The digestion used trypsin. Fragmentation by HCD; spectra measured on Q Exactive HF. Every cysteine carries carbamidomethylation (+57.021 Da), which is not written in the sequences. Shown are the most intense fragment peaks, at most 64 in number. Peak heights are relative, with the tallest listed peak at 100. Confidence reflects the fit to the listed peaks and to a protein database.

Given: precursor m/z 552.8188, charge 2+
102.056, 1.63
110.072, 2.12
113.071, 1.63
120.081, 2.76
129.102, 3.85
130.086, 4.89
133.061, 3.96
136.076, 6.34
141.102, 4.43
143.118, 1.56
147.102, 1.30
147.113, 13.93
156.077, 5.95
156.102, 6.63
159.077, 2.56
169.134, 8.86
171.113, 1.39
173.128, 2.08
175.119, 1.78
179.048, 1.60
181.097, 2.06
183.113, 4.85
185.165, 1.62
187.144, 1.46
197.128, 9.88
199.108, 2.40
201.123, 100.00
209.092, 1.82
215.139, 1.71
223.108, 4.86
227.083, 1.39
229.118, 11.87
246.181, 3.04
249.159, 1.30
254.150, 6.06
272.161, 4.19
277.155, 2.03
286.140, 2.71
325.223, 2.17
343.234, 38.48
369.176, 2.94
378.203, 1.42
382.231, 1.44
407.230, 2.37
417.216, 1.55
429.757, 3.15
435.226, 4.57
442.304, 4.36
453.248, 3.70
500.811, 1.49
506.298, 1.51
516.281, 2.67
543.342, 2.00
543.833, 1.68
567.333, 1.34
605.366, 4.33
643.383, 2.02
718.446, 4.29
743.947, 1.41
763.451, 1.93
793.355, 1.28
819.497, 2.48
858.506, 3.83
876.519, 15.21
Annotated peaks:
147.113 → y1+
246.181 → y2+
343.234 → y3+
442.304 → y4+
605.366 → y5+
718.446 → y6+
819.497 → y7+
876.519 → y8+
229.118 → b2+
286.140 → b3+
129.102 → y1-H2O+
130.086 → y1-NH3+
325.223 → y3-H2O+
858.506 → y8-H2O+
429.757 → y8-H2O++
369.176 → b4-H2O+
201.123 → a2+
143.118 → int(IG-CO)
159.077 → int(GT)
169.134 → int(VP-CO)
171.113 → int(IG)
187.144 → int(TL-CO)
197.128 → int(VP)
215.139 → int(TL)
249.159 → int(LY-CO)
254.150 → int(IGT-H2O)
272.161 → int(IGT)
277.155 → int(LY)
378.203 → int(TLY)
435.226 → int(GTLY)
136.076 → Y immonium
Interpretation: DIGTLYVPVK
Confidence in the match: firm
Lower-ranked matches: none in contention
Modifications: none | Theoretical neutral mass: 1103.6227 Da | Precursor error: +0.3 ppm | Matched intensity: 77% | Bonds covered: 8 of 9 | Observed mass: 1103.623 Da | Residues the ladder does not order: D1-I2